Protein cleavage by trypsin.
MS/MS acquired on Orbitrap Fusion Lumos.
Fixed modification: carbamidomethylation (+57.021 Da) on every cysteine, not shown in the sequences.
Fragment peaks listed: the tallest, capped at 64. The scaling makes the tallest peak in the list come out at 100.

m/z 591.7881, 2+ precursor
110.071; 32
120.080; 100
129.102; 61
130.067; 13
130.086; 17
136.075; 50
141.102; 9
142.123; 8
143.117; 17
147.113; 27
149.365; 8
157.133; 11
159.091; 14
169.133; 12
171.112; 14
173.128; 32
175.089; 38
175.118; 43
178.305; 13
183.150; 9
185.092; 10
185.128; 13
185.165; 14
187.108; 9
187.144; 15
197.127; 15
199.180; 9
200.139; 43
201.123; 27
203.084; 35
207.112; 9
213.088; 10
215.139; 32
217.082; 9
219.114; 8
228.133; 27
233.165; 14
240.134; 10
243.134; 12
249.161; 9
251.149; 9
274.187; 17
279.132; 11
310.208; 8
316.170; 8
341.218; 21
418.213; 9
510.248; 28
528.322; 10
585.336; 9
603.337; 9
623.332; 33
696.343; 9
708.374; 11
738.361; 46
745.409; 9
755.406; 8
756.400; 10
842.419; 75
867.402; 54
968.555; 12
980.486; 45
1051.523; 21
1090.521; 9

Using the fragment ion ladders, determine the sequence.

The uncharged mass of the precursor at m/z 591.7881 (2+) is 1181.562 Da.

Here is the y series, read from the C-terminus and starting from water plus a proton (19.018):
y1 175.118: +156.100 = R
y? 510.248: +335.130 = a gap, not read here
y? 623.332: +113.084 = L/I
y? 738.361: +115.029 = D
y? 867.402: +129.041 = E
y? 980.486: +113.084 = L/I
y? 1051.523: +71.037 = A
Between the last y ion and the whole peptide (MH+): 131.05 = M

We read the b series from the N-terminus, starting from a proton (1.007):
b2 203.084: +202.077 = possibly A + M, or D + S, or T + T (order not shown)
b3 316.170: +113.086 = L/I

So far the sequence reads MALEDL(335.130 Da)R, with masses in place of the unread parts. Each L may be isoleucine.

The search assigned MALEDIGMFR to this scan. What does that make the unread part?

335.130: GMF, 335.130 by calculation
Total: 1181.557 Da calculated, 1181.562 Da from the precursor.

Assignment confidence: 99%
Ions assigned:
m/z 175.12: y(1)
m/z 510.25: y(4)
m/z 623.33: y(5)
m/z 738.36: y(6)
m/z 867.40: y(7)
m/z 980.49: y(8)
m/z 1051.52: y(9)
m/z 203.08: b(2)
m/z 316.17: b(3)
m/z 175.09: a(2)
m/z 120.08: F immonium